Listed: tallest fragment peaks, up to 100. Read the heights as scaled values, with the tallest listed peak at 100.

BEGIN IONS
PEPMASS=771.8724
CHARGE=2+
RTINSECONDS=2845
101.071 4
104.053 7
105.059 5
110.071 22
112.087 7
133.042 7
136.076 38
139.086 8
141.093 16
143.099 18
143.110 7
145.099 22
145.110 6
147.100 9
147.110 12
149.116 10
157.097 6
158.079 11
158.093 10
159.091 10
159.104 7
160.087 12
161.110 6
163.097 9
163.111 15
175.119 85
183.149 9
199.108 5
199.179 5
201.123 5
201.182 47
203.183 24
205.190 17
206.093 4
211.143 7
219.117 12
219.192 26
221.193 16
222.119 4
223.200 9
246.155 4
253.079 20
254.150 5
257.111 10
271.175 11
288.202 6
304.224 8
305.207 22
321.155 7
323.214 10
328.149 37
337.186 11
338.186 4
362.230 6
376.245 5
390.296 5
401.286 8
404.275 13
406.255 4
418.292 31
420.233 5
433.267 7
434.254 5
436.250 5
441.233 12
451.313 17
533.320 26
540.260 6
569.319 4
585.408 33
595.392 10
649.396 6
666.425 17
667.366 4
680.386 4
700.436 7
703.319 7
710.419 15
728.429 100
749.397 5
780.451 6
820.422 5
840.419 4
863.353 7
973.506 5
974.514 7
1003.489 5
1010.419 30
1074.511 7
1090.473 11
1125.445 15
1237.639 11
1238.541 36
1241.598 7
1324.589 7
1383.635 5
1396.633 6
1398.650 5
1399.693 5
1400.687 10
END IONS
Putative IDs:
1) (+304.21)-LDFC(+57.02)YAMYR	near certain, 99%
Molecular formula: C63[13C]7H103N16[15N]O18S2; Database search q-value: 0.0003; Source protein: Putative fibrillin-2-like (C7M84_002386, A0A3R7PW33); Measured neutral mass: 1541.730 Da; Order not fixed by the main ion series: none
Fragment assignments:
ion	m/z
imm. M	104.053
imm. R-NH3	112.087
imm. C(cam)	133.042
imm. Y	136.076
y1-NH3	158.093
y1	175.119
y2-NH3	321.155
y2	338.186
a1	390.296
b1	418.292
b2	533.320
y4	540.260
b3	680.386
y5	703.319
b4	840.419
y6	863.353
b5	1003.489
y7	1010.419
b6	1074.511
y8	1125.445

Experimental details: The analysed material came from Penaeus vannamei. Sample details: material: hepatopancreas; treatment: white spot syndrome virus infection; time: 12 h post infection. Enzyme used for proteolysis: trypsin. Source instrument: Q Exactive HF.